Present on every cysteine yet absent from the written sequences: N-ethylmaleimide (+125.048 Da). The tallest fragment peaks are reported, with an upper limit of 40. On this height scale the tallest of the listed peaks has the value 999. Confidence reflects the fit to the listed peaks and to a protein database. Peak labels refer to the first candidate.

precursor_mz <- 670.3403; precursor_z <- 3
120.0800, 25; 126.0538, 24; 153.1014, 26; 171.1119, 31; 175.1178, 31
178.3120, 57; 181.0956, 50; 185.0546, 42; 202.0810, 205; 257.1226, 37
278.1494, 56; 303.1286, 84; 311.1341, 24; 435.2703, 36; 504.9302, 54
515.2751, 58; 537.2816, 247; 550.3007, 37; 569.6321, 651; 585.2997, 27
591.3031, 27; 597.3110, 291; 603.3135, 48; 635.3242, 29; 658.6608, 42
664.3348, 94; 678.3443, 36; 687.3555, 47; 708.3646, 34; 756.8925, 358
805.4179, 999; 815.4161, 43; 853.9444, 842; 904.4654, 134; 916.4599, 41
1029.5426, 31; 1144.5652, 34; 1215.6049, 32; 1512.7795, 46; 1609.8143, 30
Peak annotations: {"y14 2+": 805.4179, "y15 2+": 853.9444, "y15 3+": 569.6321, "y13 2+": 756.8925, "b2": 202.0810, "y16 2+": 904.4654, "parent-H2O 3+": 664.3348, "b3": 303.1286, "y8 2+": 515.2751, "y16 3+": 603.3135, "y5": 687.3555, "y13": 1512.7795, "y6": 815.4161, "b2-NH3": 185.0546, "y7": 916.4599, "y4": 550.3007, "y3": 435.2703, "y12 2+": 708.3646, "y9": 1144.5652, "y10": 1215.6049, "y8": 1029.5426, "y1": 175.1178, "y14": 1609.8143, "immonium F": 120.0800}
Matches:
#1 SNTPPPSLADLTQHDLFR [0.99]
Chemical formula: C88H137N25O29 | Precursor error: -1.2 ppm | Bond coverage: 14 of 17 | Organism: Rhodotorula toruloides | Residues the ladder does not order: S1-N2, S7-L8, L16-F17

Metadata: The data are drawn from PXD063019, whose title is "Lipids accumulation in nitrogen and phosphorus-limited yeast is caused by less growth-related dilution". Organisms in this study: Yarrowia lipolytica and Rhodotorula toruloides. The sample: strain: IFO0880; material: cells; method: label-free data-dependent acquisition, Orbitrap Fusion Lumos. Protein cleavage by trypsin. The data were collected using HCD fragmentation.